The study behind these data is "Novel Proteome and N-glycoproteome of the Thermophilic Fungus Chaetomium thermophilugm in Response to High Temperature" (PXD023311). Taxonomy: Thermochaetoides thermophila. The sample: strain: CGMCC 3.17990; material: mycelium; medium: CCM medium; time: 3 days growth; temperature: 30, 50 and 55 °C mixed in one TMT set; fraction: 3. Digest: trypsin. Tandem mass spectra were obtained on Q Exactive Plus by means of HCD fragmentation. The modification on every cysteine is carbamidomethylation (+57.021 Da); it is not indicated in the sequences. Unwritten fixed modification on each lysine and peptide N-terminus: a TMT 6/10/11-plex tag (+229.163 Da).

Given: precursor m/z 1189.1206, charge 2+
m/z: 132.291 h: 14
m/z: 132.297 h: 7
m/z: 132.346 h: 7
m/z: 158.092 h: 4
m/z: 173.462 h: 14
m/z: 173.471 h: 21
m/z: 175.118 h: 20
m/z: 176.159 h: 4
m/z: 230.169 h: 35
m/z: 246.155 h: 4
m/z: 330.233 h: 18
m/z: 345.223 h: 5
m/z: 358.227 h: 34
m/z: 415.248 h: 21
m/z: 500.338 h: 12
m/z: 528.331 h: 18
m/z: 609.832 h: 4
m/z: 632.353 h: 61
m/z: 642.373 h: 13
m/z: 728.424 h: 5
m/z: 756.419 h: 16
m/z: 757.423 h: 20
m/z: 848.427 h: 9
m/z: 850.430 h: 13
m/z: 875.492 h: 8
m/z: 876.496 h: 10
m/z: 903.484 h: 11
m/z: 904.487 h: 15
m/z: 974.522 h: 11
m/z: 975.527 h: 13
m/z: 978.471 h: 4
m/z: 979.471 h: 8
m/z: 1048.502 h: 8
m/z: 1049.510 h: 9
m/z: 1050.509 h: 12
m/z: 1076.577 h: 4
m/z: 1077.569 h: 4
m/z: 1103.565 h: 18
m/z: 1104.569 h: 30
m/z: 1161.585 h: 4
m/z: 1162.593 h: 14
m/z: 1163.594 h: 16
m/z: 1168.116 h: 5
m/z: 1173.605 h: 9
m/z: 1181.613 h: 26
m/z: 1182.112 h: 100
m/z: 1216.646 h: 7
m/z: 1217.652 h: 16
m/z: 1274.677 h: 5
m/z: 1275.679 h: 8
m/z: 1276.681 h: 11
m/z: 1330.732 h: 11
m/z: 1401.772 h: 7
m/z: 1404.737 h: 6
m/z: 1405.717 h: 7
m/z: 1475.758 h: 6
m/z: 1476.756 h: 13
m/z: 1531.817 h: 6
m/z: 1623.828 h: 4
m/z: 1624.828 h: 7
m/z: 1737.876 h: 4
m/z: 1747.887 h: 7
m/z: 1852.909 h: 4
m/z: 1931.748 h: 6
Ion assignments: 175.118 y1; 246.155 y2; 345.223 y3; 632.353 y6; 848.427 y8; 1048.502 y10; 1161.585 y11; 1274.677 y12; 358.227 b1; 415.248 b2; 528.331 b3; 642.373 b4; 756.419 b5; 903.484 b6; 974.522 b7; 1103.565 b8; 1216.646 b9; 158.092 y1-NH3; 330.233 a1; 500.338 a3; 728.424 a5; 875.492 a6; 230.169 tag ion; 975.527 b7 13C; 1049.510 y10 13C; 1050.509 y10 13C2
Likeliest peptide: QGLNNFAEILAETDGVMVAR
Confidence: 99%
PTMs: only the fixed ones | Elemental formula: C100[13C]4H170N27[15N]O33S | Monoisotopic mass: 2376.2310 Da | Mass error: -1.8 ppm | Cleavages seen: 15 of 19 | Protein's organism: Chaetomium thermophilum | Observed mass: 2376.227 Da | Stretches of unproven order: A11-E12, T13-D14, G15-M17